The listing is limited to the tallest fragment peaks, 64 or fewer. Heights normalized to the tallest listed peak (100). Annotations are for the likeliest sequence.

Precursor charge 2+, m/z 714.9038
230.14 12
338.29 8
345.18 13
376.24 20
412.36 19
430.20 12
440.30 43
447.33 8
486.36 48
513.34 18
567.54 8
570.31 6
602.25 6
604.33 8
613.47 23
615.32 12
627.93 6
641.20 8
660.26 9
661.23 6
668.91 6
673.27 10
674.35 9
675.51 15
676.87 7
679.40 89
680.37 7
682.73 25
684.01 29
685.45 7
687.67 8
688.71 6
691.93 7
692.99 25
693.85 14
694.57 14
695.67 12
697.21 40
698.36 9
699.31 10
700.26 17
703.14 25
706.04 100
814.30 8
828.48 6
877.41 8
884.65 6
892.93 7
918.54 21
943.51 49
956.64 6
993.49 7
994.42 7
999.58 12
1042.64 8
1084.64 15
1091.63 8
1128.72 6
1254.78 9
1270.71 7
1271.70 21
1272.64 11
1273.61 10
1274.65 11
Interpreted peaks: y4 (486.36) | y10 (999.58) | y11 +E (1128.72) | b2 +[TMT6plex]-AE (430.20) | b4 +GQ (615.32) | b7 +GGV (828.48) | b8 +D (943.51) | b9 +V (1042.64) | b11 +VL (1254.78) | b2-H2O (412.36) | precursor-H2O^2 (706.04)
Interpretation: [TMT6plex]-AEGQGGVDVVLR (99%)
Modified residues: a TMT 6/10/11-plex tag on the N-terminus | Formula: C58[13C]4H106N17[15N]O20 | Monoisotopic mass: 1427.7935 Da | Matched intensity: 28% | Bond coverage: 7 of 11 | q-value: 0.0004 | Species: Homo sapiens | Observed mass: 1427.793 Da

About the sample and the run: Sample species: Homo sapiens. Experimental condition: material: bronchoalveolar lavage fluid supernatant; mixed groups: active TB pretreatment and end of treatment in one TMT set; extract: albumin and IgG depleted, C18 StageTip fractionated peptides; fraction: fraction 2. The sample was digested using trypsin. Which instrument and fragmentation? Orbitrap Fusion Lumos and CID. Fragment tolerance: 0.5 m/z.